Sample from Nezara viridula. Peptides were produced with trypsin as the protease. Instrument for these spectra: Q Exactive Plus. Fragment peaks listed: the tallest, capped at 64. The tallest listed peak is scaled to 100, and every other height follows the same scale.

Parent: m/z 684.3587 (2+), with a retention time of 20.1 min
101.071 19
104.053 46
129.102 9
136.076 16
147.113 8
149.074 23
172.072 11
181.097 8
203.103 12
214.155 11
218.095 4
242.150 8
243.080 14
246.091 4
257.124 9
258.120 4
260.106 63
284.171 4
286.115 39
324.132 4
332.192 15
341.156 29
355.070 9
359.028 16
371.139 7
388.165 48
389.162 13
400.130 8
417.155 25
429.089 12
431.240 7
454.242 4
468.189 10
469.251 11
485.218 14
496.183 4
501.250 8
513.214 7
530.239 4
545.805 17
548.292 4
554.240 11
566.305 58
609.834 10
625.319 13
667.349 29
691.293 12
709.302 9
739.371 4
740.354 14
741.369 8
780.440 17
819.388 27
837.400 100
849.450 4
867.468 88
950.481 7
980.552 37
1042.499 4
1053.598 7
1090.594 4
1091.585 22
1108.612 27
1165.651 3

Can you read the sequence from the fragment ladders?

Precursor neutral mass is 1366.703 Da (m/z 684.3587, charge state 2+).

Beginning at water plus a proton (19.018), read the y ions from the C-terminus:
y1 147.113: +128.095 = K
y3 332.192: +185.079 = perhaps A + N, or G + Q (order unknown)
y4 469.251: +137.059 = H
y5 566.305: +97.054 = P
y6 667.349: +101.044 = T
y7 780.440: +113.091 = L/I
y8 867.468: +87.028 = S
y9 980.552: +113.084 = L/I
y10 1108.612: +128.060 = Q
The whole peptide (MH+) lies 259.10 above the last y ion, matching perhaps C(+57.02) + V, or M + Q (order unknown)

Starting from a proton (1.007), the b series reads from the N-terminus:
b2 260.106: +259.099 = perhaps C(+57.02) + V, or M + Q (order unknown)
b3 388.165: +128.059 = Q
b4 501.250: +113.085 = L/I

Reading, N- to C-terminus: [259.099 Da]QLSLTPH[185.079 Da]K (unresolved stretches are given as masses). Each L may be isoleucine.

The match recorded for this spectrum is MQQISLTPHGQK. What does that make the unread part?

259.099: MQ, 259.099 by calculation
185.079: GQ, 185.080 by calculation
Whole peptide: calculated 1366.703 Da, measured 1366.703.

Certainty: 99%
Ion assignments: {"y1": 147.113, "y3": 332.192, "y4": 469.251, "y5": 566.305, "y6": 667.349, "y7": 780.440, "y8": 867.468, "y9": 980.552, "y10": 1108.612, "b2": 260.106, "b3": 388.165, "b4": 501.250, "y1-H2O": 129.102, "y8-H2O": 849.450, "y10-H2O": 1090.594, "y10-NH3": 1091.585, "y10-H2O²⁺": 545.805, "y11-H2O²⁺": 609.834, "b2-NH3": 243.080, "b3-NH3": 371.139, "internal-QI-CO": 214.155, "internal-QI": 242.150, "internal-QQ": 257.124, "immonium Q": 101.071, "immonium M": 104.053}